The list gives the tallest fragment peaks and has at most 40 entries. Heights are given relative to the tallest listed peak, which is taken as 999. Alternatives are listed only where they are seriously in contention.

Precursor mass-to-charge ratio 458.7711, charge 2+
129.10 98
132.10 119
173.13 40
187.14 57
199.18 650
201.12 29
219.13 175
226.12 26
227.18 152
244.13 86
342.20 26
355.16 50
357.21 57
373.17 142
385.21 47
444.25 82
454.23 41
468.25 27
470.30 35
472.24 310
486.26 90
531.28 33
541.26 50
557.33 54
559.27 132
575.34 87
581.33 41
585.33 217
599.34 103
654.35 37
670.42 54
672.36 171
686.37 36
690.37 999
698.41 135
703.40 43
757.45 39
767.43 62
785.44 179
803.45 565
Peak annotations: [(132.10, "y1 +L"), (219.13, "y2 +S"), (575.34, "y5 +KEV"), (690.37, "y6 +D"), (803.45, "y7 +I"), (227.18, "b2 +II"), (342.20, "b3 +D"), (470.30, "b4 +K"), (599.34, "b5 +E"), (698.41, "b6 +V"), (785.44, "b7 +S"), (201.12, "y2-H2O"), (557.33, "y5-H2O"), (672.36, "y6-H2O"), (581.33, "b5-H2O"), (767.43, "b7-H2O"), (199.18, "a2"), (670.42, "a6"), (757.45, "a7"), (244.13, "int DK"), (355.16, "int DKE-H2O"), (357.21, "int IDK"), (373.17, "int DKE"), (444.25, "int KEVS"), (472.24, "int DKEV"), (486.26, "int IDKE")]
Top candidate: IIDKEVSL (0.99)
Chemical formula: C41H73N9O14; Calculated mass: 915.5277 Da; Precursor error: -0.1 ppm; Intensity explained: 84%; Backbone bonds with an ion: 7 of 7; Protein: SPATS2-like protein (SPATS2L, Q9NUQ6); Protein's organism: Homo sapiens; Observed mass: 915.528 Da

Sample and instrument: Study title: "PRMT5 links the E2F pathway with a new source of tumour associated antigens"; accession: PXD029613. The analysed material came from Homo sapiens. There was no protease digestion in this experiment. Mass spectrometer: Orbitrap Fusion Lumos.